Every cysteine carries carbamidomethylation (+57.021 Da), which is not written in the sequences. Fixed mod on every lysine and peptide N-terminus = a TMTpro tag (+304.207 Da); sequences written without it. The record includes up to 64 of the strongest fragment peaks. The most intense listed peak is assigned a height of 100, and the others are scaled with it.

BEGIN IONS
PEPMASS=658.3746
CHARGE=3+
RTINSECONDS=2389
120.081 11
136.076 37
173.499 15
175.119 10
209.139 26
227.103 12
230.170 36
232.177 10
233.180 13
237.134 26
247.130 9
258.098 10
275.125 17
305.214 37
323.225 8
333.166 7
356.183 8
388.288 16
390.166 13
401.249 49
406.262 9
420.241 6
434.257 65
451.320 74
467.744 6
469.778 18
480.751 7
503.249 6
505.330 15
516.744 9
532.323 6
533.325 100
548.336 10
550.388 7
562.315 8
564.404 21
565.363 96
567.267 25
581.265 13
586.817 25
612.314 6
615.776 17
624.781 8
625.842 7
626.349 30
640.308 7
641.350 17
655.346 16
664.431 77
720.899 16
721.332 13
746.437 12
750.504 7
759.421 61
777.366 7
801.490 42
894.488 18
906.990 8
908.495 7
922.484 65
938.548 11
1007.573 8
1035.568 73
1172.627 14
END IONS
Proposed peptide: EVPEYLHHVNK
P(correct): 99%
Calculated mass: 1972.1027 Da
Intensity explained: 73%
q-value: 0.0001
Protein: Cullin-4B (Cul4b, A6JMK5)
Residues: 467-477
Species: Rattus norvegicus
Neutral mass: 1972.102 Da
Matched peaks: 451.320 = y1 +K, 565.363 = y2 +N, 664.431 = y3 +V, 801.490 = y4 +H, 401.249 = y4 2+, 938.548 = y5 +H, 469.778 = y5 2+, 720.899 = y9 2+, 434.257 = b1 +E, 533.325 = b2 +V, 759.421 = b4 +PE, 922.484 = b5 +Y, 1035.568 = b6 +L, 1172.627 = b7 +H, 586.817 = b7 2+, 655.346 = b8 2+ +H, 548.336 = y2-NH3, 406.262 = a1, 505.330 = a2, 894.488 = a5, 1007.573 = a6, 209.139 = HV-CO internal, 227.103 = PE internal, 237.134 = HV internal, 247.130 = HH-CO internal, 275.125 = HH internal, 390.166 = PEY internal, 503.249 = PEYL internal, 640.308 = PEYLH internal, 777.366 = PEYLHH internal, 136.076 = imm(Y), 305.214 = intact tag

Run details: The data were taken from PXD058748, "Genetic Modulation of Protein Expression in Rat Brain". Biological source: Rattus norvegicus. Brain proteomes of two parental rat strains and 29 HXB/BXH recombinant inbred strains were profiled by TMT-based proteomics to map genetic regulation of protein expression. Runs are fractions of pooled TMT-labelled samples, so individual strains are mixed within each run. The sample: material: whole brain. Protein cleavage by trypsin. For these measurements the instrument was Orbitrap Fusion and fragmentation was done by HCD.